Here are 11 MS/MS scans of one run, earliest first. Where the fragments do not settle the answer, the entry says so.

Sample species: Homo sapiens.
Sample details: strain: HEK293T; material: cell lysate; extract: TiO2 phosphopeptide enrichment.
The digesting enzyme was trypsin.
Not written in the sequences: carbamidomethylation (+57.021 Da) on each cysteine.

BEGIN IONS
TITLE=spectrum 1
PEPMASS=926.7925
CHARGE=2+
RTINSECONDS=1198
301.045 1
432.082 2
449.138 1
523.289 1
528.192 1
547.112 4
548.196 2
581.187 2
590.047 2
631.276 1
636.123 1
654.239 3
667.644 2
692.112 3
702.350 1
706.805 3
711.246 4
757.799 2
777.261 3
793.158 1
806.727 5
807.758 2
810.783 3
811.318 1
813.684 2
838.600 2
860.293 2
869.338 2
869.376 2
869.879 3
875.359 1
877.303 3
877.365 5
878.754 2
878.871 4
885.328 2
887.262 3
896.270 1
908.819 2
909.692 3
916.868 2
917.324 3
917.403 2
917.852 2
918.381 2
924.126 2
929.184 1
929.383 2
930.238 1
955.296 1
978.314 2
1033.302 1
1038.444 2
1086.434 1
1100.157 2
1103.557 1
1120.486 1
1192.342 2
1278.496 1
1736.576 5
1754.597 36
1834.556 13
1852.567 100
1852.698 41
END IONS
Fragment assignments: -
Potential peptides: none found

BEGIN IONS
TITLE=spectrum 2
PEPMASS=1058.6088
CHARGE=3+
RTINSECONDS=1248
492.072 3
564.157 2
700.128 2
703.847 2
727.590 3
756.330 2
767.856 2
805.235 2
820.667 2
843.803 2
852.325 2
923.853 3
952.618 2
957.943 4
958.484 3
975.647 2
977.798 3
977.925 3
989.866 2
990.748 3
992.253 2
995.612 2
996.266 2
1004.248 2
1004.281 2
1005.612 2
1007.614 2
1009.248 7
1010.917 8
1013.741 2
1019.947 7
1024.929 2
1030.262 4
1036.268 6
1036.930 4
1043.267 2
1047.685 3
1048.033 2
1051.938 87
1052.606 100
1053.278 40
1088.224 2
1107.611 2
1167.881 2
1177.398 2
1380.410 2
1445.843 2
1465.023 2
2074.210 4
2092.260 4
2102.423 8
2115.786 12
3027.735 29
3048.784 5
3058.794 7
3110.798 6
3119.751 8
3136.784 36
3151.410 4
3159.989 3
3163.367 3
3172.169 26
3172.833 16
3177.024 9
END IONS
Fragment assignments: -
Potential peptides: unassigned

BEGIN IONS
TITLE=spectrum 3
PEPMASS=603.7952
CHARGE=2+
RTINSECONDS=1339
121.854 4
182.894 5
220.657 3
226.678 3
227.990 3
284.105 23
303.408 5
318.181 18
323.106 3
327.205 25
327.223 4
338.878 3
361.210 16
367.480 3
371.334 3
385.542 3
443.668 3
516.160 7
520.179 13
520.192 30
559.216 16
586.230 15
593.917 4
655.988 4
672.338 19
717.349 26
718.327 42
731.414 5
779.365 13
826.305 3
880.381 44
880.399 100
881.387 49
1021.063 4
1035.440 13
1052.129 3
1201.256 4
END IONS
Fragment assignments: -
Potential peptides: no confident match

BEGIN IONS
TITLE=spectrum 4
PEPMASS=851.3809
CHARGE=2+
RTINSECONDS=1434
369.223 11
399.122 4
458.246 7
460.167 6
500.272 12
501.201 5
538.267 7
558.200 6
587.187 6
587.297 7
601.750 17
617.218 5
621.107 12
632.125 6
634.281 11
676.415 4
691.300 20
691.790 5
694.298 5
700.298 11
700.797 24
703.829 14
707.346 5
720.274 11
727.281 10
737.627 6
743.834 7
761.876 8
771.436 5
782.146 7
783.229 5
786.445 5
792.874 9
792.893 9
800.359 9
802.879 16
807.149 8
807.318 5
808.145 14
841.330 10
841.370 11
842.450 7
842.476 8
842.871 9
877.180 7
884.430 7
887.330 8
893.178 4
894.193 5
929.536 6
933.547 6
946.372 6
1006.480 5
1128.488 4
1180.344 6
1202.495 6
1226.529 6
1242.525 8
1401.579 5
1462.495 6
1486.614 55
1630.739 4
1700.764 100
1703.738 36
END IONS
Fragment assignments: -
Potential peptides: not identified

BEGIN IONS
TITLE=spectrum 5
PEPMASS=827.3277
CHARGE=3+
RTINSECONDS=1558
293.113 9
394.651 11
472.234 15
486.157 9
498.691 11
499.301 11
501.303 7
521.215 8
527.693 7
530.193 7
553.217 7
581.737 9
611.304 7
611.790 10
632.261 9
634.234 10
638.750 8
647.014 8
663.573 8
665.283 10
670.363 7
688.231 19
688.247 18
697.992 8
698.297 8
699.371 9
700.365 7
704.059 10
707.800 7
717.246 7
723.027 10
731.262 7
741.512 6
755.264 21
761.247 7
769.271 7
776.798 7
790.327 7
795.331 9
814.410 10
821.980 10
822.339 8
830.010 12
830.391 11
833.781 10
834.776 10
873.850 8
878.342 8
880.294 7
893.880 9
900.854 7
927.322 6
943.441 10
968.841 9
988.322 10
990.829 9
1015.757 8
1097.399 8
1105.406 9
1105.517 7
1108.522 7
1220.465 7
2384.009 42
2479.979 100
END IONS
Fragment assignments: 499.30 is y4, 699.37 is y6 +AE, 814.41 is y7 +D, 943.44 is y8 +E, 472.23 is y8++, 988.32 is b9, 769.27 is b14++, 833.78 is b15++ +E, 611.30 is y5-NH3, 486.16 is b9-NH3++, 638.75 is b13-H3PO4++, 2479.98 is parent
Potential peptides:
1. GRSSES[Phospho]SCGVDGDYEDAELNPR: speculative, 25%
2. GRSS[Phospho]ESSCGVDGDYEDAELNPR: speculative, 20%
3. GRSSESS[Phospho]CGVDGDYEDAELNPR: speculative, 20%
4. GRS[Phospho]SESSCGVDGDYEDAELNPR: speculative, 20%

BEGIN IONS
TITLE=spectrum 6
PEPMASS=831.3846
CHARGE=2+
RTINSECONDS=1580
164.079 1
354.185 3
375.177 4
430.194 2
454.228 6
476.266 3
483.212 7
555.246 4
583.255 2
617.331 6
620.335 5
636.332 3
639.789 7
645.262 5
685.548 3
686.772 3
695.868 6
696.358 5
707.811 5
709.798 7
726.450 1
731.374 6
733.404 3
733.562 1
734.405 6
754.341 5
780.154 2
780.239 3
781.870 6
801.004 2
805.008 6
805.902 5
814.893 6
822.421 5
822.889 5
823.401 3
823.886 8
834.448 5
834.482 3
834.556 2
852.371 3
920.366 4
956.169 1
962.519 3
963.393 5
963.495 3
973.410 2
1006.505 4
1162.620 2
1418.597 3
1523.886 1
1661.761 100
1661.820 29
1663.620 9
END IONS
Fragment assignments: -
Potential peptides: none found

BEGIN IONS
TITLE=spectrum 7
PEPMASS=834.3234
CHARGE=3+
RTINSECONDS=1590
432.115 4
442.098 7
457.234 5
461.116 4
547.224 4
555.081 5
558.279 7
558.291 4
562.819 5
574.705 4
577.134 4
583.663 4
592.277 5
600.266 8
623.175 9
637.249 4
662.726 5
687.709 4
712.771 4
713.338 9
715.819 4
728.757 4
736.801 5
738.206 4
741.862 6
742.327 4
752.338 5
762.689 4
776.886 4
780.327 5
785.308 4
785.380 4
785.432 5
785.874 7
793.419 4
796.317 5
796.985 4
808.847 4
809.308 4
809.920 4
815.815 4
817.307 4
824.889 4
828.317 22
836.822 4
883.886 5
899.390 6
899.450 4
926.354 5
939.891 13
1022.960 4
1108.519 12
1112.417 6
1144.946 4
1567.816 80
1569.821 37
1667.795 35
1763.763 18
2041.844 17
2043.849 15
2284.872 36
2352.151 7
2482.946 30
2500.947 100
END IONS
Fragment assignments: 715.82 is y12++, 808.85 is y14++ +DA, 1763.76 is y15 +F, 939.89 is y16++ +D, 2041.84 is y17 +Y, 2284.87 is y18 +Y[Phospho], 623.18 is b4, 738.21 is b5 +D, 1112.42 is b18++, 742.33 is y13-H2O++, 442.10 is b3-H2O, 432.12 is a3, 828.32 is parent-H2O+++, 2500.95 is parent
Potential peptides:
1. DTY[Phospho]YDFDAEAADHKQEEDMK: good, 85%

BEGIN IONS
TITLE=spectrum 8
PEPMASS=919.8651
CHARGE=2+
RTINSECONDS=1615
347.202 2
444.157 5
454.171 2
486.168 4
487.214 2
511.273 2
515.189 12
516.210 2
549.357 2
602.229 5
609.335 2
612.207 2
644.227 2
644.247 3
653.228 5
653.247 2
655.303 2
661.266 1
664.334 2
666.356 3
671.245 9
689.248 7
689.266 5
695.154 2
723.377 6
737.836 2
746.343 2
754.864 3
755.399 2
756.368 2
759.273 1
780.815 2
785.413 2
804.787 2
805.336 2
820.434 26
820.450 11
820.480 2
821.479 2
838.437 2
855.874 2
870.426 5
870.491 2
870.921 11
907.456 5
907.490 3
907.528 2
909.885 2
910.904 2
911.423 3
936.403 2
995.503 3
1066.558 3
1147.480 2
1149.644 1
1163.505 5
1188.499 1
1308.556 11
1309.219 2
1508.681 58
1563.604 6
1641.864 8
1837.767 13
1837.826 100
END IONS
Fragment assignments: -
Potential peptides: none found

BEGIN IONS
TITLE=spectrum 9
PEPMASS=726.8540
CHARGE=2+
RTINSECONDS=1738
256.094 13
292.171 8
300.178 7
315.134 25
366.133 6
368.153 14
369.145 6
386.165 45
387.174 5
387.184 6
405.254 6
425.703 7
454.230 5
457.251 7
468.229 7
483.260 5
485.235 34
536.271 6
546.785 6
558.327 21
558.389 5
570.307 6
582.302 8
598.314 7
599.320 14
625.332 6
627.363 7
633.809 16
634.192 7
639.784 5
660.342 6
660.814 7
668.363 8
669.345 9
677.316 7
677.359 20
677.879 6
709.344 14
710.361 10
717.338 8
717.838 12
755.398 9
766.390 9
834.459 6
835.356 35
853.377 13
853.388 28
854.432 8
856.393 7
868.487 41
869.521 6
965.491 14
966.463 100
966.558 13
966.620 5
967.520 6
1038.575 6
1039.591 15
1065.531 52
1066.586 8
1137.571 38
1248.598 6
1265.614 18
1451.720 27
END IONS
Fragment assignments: -
Potential peptides: unassigned

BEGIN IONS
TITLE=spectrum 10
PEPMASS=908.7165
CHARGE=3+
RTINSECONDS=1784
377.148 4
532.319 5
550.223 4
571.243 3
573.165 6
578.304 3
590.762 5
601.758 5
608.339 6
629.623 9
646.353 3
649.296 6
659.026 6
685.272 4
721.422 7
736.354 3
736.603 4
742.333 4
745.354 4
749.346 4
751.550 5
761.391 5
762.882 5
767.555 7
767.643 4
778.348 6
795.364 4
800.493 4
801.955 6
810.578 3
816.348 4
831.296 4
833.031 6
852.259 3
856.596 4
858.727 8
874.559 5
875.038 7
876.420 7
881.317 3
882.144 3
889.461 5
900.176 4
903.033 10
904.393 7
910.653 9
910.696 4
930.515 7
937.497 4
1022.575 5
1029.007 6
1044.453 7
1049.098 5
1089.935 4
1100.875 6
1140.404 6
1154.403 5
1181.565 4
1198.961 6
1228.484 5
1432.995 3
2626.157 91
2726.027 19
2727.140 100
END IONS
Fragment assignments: 937.50 is y8, 1181.57 is y10 +DE, 1140.40 is b18++, 903.03 is parent-NH3+++
Potential peptides:
1. NRPDY[Phospho]VSEEEEDDEDFETAVKK: speculative, 35%
2. NRPDYVS[Phospho]EEEEDDEDFETAVKK: speculative, 20%

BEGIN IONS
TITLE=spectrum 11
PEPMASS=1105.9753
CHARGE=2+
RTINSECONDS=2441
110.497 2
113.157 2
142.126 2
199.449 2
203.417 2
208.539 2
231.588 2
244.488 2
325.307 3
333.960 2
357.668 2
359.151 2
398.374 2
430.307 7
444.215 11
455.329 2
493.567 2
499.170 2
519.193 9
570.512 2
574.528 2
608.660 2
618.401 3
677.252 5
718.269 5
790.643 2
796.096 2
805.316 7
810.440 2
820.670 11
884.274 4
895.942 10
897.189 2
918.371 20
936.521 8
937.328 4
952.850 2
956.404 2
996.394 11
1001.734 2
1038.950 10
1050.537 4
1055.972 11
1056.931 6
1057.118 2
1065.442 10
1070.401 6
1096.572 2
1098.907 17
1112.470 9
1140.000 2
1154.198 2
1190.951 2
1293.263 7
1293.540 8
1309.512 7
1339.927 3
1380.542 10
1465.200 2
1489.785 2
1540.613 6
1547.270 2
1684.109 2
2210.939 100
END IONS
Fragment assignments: 519.19 is y3 +TY[Phospho]R, 677.25 is y5 +SA, 918.37 is y8 +PGS, 1065.44 is y9 +F, 1309.51 is y11 +DE, 1380.54 is y12 +A, 2210.94 is parent
Potential peptides:
1. ISDLEICADEFPGSSATY[Phospho]R: good, 85%